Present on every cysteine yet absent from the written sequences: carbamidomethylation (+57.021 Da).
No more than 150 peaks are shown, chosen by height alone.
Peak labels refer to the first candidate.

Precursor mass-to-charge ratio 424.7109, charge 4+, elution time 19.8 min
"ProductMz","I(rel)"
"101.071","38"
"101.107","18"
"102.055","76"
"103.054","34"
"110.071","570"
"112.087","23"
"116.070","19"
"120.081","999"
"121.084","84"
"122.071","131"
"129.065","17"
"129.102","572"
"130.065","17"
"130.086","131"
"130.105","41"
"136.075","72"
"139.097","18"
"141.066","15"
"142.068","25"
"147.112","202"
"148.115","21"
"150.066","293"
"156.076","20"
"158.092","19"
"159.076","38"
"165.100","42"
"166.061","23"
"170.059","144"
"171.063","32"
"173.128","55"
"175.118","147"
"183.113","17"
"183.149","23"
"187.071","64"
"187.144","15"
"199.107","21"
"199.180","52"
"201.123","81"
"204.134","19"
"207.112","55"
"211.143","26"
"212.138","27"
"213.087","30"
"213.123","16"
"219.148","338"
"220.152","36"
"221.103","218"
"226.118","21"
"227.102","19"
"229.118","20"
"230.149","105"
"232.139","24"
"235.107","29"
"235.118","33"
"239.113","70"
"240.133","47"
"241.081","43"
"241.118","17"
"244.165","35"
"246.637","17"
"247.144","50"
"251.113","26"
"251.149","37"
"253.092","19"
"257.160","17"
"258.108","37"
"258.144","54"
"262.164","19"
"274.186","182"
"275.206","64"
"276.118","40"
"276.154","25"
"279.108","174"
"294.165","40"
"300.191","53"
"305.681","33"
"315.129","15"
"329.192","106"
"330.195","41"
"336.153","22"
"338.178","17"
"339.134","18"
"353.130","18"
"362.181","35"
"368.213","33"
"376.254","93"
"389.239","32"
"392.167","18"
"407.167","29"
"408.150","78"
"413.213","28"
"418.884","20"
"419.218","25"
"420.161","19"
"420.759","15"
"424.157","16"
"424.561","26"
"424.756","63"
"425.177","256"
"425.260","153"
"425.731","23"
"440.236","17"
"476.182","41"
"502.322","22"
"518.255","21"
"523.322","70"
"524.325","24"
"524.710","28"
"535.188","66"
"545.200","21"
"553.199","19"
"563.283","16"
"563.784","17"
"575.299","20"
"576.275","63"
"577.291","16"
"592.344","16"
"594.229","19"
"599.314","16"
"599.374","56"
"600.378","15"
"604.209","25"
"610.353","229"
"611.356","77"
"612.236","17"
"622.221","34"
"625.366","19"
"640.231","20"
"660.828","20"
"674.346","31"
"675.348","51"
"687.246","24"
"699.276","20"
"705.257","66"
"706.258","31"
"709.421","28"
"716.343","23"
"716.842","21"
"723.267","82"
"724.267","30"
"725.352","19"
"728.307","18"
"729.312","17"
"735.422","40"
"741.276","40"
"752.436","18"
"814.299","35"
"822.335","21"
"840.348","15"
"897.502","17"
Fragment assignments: 120.081 immonium F, 129.102 y1-H2O, 110.071 immonium H, 219.148 a2, 610.353 y5, 147.112 y1, 130.086 y1-NH3, 376.254 y3, 121.084 immonium F+i, 611.356 y5+i, 102.055 immonium E, 523.322 y4, 275.206 y2, 247.144 b2, 130.105 y1-H2O+i, 220.152 a2+i, 305.681 y5^2, 709.421 y6, 524.325 y4+i, 716.343 y13-H2O^2, 336.153 internal-SFT, 148.115 y1+i, 716.842 y13-H2O^2+i, 575.299 y10^2, 660.828 y12^2, 725.352 y13^2, 262.164 y4^2, 101.107 immonium K, 338.178 y9^3, 897.502 y8, 424.157 internal-GNHD, 592.344 y5-H2O
Candidate: FVEGNHDSTVSFTKK (90%)
PTMs: none
Precursor mass error: -7.0 ppm
Matched intensity: 43%
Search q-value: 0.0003
Order taken from the database: F1-V2, G4-N5, S8-T9

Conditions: Digestion was done with trypsin. Spectra were acquired on Q Exactive HF-X.